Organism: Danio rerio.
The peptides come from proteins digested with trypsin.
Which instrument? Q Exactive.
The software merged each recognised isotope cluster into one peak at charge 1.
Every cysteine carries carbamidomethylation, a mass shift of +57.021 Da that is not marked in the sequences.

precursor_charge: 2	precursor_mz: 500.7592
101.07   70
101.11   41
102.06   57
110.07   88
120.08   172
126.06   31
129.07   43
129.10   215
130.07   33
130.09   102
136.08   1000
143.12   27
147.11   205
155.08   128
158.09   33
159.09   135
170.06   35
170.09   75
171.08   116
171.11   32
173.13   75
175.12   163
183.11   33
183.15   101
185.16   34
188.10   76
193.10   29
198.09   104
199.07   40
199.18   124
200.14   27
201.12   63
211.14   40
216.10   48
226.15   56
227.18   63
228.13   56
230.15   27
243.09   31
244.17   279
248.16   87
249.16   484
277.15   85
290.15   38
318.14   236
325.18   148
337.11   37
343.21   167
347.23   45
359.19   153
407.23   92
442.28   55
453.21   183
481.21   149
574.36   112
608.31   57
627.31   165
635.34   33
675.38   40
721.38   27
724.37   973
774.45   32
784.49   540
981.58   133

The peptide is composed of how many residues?
8 residues long.

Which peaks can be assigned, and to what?
101.11 → imm. K
129.10 → y1-H2O+
130.09 → y1-NH3+
136.08 → imm. Y
147.11 → y1+
155.08 → internal PG
226.15 → y2-H2O+
244.17 → y2+
249.16 → a2+
277.15 → b2+
318.14 → internal YPG
407.23 → y3+
481.21 → internal YPGY
627.31 → y5+
724.37 → y6+

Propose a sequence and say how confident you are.
LYPGYYPK
Confidence in the match: 98%
Other candidates: -

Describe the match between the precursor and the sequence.
Taking 500.7606 as the calculated m/z, the error equals -2.7 ppm.

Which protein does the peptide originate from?
procollagen-lysine 5-dioxygenase (plod3, A3KNH4), residues 630 to 637.

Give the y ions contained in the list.
y1, y2, y3, y5 and y6.

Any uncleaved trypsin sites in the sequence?
It has none.